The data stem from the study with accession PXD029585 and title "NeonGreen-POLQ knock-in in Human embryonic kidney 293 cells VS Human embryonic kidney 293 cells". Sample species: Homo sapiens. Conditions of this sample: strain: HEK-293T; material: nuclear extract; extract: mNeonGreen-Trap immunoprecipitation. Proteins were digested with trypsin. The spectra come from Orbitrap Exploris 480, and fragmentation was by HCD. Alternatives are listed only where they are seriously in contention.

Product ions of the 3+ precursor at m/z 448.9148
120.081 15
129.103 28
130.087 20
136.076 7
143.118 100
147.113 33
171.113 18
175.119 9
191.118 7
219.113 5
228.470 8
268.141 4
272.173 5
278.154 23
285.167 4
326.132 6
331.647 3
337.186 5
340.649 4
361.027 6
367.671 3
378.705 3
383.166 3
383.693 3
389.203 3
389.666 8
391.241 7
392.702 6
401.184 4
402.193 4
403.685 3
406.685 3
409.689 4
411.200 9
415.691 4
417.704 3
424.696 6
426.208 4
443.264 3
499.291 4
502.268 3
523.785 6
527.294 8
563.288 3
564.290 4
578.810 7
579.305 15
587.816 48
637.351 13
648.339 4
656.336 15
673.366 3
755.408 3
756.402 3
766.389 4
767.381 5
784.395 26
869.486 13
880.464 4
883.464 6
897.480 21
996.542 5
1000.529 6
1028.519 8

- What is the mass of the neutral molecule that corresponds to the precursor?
  Neutral mass: 1343.723 Da; formula: (m/z − 1.00728) × 3.

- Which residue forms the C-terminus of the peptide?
  Residue: lysine (K).

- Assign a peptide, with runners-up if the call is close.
  * AVQRLEEQLMK (confidence 0.99)

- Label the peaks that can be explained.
  y1-H2O+ 129.103, y1-NH3+ 130.087, a2+ 143.118, y1+ 147.113, b2+ 171.113, y2+ 278.154, internal-QR 285.167, y3+ 391.241, y4-NH3+ 502.268, y8++ 523.785, internal-QRLE 527.294, y9-H2O++ 578.810, y9-NH3++ 579.305, y9++ 587.816, y10++ 637.351, y5+ 648.339

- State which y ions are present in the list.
  y1, y2, y3, y5, y8, y9 and y10.

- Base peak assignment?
  m/z 143.118, ion a2+, the first 2 residues (AV), charge 1+, minus CO.

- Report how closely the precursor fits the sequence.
  That is an error of -0.4 ppm, since the calculated m/z is 448.9150.